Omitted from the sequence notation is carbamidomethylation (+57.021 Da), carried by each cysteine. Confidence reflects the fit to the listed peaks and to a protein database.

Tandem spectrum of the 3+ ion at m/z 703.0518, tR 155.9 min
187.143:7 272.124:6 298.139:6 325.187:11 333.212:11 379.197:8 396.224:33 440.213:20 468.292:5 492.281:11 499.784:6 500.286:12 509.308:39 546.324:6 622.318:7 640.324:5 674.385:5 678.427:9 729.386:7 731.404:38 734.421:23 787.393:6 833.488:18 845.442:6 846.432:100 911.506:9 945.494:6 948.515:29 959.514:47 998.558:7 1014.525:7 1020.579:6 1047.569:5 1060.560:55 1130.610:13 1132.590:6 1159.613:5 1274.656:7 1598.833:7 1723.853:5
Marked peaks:
333.212: y(3)+ +SVK
546.324: y(5)+ +NV
674.385: y(6)+ +Q
731.404: y(7)+ +G
846.432: y(8)+ +D
959.514: y(9)+ +I
1060.560: y(10)+ +T
1274.656: y(12)+ +DV
1598.833: y(16)+
325.187: b(3)+ +NPI
396.224: b(4)+ +A
509.308: b(5)+ +I
734.421: b(8)+ +PAG
833.488: b(9)+ +V
948.515: b(10)+ +D
379.197: b(4)-NH3+
492.281: b(5)-NH3+
1130.610: b(12)-H2O+
272.124: internal GVD
440.213: internal PAGVD
What it could be:
1) NPIAIPAGVDVTIDGQNVSVK [near certain]
Mods: none
Calculated monoisotopic mass: 2106.1321 Da
Intensity explained: 79%
Bonds covered: 13 of 20
From protein: Large ribosomal subunit protein uL6 (rplF, A0A0V8RY56)
Protein positions: 7-27
Species: Schaalia odontolytica
Neutral mass: 2106.134 Da

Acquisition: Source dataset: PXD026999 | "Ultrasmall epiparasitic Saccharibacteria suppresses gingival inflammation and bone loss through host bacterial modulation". The sample was obtained from Schaalia odontolytica. The study asks how association with the ultrasmall epibiont Saccharibacteria (TM7) changes its host bacterium Schaalia odontolytica XH001 and its ability to induce periodontal inflammation. Cell wall proteomes of XH001 cultures with and without the TM7 epibiont (5 biological replicates each) were compared by nanoLC-MS/MS. Cells grown 24 h in BHI; SDS boiling, freeze-thaw and washes to purify cell walls; mutanolysin release of cell wall proteins; FASP trypsin digestion; C18 cleanup; nanoLC-MS/MS on Orbitrap Fusion. Sample conditions: material: cell wall; medium: brain heart infusion (BHI) broth; time: 24 h growth; extract: mutanolysin-released cell wall proteins. Proteins were proteolysed with trypsin. The measurements were made on Orbitrap Fusion.